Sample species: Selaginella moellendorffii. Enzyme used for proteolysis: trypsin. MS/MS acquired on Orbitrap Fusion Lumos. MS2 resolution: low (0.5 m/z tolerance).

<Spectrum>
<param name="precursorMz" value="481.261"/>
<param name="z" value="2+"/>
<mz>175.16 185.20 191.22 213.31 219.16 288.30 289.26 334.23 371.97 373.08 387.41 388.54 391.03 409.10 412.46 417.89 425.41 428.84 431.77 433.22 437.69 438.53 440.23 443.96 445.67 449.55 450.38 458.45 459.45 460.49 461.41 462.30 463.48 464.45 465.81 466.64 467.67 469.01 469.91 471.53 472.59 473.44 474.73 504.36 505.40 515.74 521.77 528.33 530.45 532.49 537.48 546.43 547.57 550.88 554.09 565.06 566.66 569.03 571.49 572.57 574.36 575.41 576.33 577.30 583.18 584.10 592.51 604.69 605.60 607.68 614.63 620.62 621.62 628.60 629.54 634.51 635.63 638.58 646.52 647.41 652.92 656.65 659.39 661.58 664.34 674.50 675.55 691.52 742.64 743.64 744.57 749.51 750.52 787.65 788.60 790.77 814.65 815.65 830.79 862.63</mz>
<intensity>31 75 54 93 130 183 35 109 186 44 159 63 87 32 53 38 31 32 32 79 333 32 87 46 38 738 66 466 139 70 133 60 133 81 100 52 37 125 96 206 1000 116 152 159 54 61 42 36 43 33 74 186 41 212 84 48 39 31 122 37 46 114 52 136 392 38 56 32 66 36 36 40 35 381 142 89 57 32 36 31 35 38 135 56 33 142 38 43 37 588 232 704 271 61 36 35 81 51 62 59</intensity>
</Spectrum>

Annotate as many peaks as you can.
y1 +R = 175.16, y2 +L = 288.30, y3 +V = 387.41, y4 +A = 458.45, y5 +L = 571.49, y6 +G = 628.60, y7 +D = 743.64, y8 +A = 814.65, b2 +M[+15.9949]A = 219.16, b3 +D = 334.23, b5 +GL = 504.36, b6 +A = 575.41, b7 +V = 674.50, a2 = 191.22, precursor-H2O++ = 472.59, y4 M+1 = 459.45, b5 M+1 = 505.40, y5 M+1 = 572.57, b6 M+1 = 576.33, y6 M+1 = 629.54, b7 M+1 = 675.55, y7 M+1 = 744.57, y8 M+1 = 815.65

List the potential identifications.
M[+15.9949]ADGLAVLR
Posterior probability: 0.99

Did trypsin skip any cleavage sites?
Missed cleavages: none.

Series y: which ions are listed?
y1, y2, y3, y4, y5, y6, y7 and y8.

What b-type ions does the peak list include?
b2, b3, b5, b6 and b7.

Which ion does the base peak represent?
The peak at m/z 472.59 is precursor-H2O++: the whole peptide after loss of water.